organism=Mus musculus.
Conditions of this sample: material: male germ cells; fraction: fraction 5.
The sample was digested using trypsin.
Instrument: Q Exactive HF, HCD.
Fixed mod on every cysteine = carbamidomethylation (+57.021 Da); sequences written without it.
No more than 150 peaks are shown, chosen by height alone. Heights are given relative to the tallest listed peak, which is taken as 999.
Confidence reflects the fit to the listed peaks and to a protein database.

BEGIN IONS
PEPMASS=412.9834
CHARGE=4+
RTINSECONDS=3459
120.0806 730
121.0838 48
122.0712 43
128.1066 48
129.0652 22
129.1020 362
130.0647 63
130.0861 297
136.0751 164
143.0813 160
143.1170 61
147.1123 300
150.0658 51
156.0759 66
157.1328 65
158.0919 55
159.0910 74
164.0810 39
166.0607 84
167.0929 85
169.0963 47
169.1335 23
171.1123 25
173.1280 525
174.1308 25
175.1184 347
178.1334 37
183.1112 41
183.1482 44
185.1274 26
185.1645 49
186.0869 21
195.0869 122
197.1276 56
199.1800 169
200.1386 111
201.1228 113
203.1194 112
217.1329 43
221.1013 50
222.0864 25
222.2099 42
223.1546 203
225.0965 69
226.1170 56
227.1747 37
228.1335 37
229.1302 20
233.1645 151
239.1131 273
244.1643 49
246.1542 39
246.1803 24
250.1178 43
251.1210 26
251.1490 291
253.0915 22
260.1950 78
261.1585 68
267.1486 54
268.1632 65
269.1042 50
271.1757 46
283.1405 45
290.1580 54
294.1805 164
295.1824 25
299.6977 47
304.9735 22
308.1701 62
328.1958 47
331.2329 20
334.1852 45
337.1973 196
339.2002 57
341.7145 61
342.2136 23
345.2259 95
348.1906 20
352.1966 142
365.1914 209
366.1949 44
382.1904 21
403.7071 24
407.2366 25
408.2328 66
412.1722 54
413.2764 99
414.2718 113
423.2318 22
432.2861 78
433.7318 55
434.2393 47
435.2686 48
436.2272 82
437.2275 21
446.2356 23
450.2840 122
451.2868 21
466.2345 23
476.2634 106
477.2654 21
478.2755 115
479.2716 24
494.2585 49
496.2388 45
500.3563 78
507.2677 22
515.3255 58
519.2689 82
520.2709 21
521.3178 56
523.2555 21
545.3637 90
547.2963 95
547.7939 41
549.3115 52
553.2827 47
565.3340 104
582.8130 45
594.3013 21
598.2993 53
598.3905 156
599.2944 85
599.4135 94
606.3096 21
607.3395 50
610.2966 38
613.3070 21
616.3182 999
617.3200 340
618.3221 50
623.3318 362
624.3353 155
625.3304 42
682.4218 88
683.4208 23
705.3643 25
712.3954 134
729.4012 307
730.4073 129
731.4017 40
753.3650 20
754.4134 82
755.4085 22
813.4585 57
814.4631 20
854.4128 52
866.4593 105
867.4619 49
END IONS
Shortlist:
  ITHLGNSLMHLTALK, probability 0.90
PTMs: none
Elemental formula: C73H125N21O20S
Theoretical neutral mass: 1647.9130 Da
Error: -5.2 ppm
Bond coverage: 7 of 14
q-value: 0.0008
Protein: Centrosomal protein of 72 kDa (Cep72, Q9D3R3)
Position in protein: 42-56
Taxon: Mus musculus
Annotation: [(147.1123, "y1 +K"), (260.1950, "y2 +L"), (331.2329, "y3 +A"), (545.3637, "y5 +LT"), (682.4218, "y6 +H"), (341.7145, "y6^2"), (813.4585, "y7 +M"), (407.2366, "y7^2"), (352.1966, "b3 +ITH"), (129.1020, "y1-H2O"), (130.0861, "y1-NH3"), (414.2718, "y4-H2O"), (197.1276, "b2-H2O"), (334.1852, "b3-H2O"), (705.3643, "b7-H2O"), (342.2136, "y6^2 isotope"), (683.4208, "y6 isotope"), (814.4631, "y7 isotope")]
Probably co-isolated: AAGGLHLPSWAR, charge 3, m/z 412.56; its peaks: b2 143.0813, y1 175.1184, y2 246.1542, b6 507.2677, y4 519.2689, y5 616.3182, y6 729.4012, y7 866.4593